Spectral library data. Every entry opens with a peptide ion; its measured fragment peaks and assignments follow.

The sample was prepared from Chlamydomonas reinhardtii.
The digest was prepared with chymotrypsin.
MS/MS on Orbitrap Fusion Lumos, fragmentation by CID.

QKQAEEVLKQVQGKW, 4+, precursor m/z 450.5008
1. 188.07 0.049
2. 205.10 0.049 y1
3. 210.02 0.027
4. 215.14 0.279
5. 229.15 0.031
6. 241.15 0.031
7. 268.17 0.045
8. 279.17 0.185
9. 284.15 0.046 b5-H2O 2+
10. 286.18 0.173
11. 293.15 0.051 b5 2+
12. 304.16 0.036
13. 340.16 0.036
14. 348.67 0.060 b6-H2O 2+
15. 349.16 0.049 b6-NH3 2+
16. 357.67 0.033 b6 2+
17. 362.55 0.073 y9 3+
18. 372.19 0.106
19. 384.70 0.046
20. 385.21 0.029
21. 390.21 0.087 y3
22. 393.21 0.031
23. 398.20 0.053 b7-H2O 2+
24. 399.56 0.051
25. 407.21 0.067 b7 2+
26. 412.57 0.034
27. 418.58 0.028
28. 433.08 0.079
29. 433.21 0.035
30. 433.24 0.040
31. 435.73 0.105
32. 437.25 0.145 y7 2+
33. 439.23 0.033 b4-NH3
34. 440.72 0.103
35. 441.50 0.187
36. 441.74 0.332
37. 443.92 0.068
38. 444.56 0.062
39. 446.00 1.000 p-H2O 4+
40. 446.25 0.897 p-NH3 4+
41. 493.79 0.511 y8 2+
42. 518.27 0.068 y4
43. 526.30 0.030
44. 529.67 0.032
45. 532.30 0.098 b14 3+
46. 543.33 0.365 y9 2+
47. 546.27 0.027
48. 556.30 0.068
49. 557.64 0.028 y14 3+
50. 563.32 0.091
51. 567.80 0.031
52. 568.28 0.030 b5-NH3
53. 573.31 0.151
54. 583.32 0.035 b10-NH3 2+
55. 588.65 0.035
56. 592.32 0.060
57. 594.66 0.743
58. 598.84 0.051 y10-H2O 2+
59. 607.32 0.048
60. 607.85 0.361 y10 2+
61. 626.42 0.029
62. 684.39 0.436
63. 697.31 0.059 b6-NH3
64. 743.38 0.029
Conf.: 0.99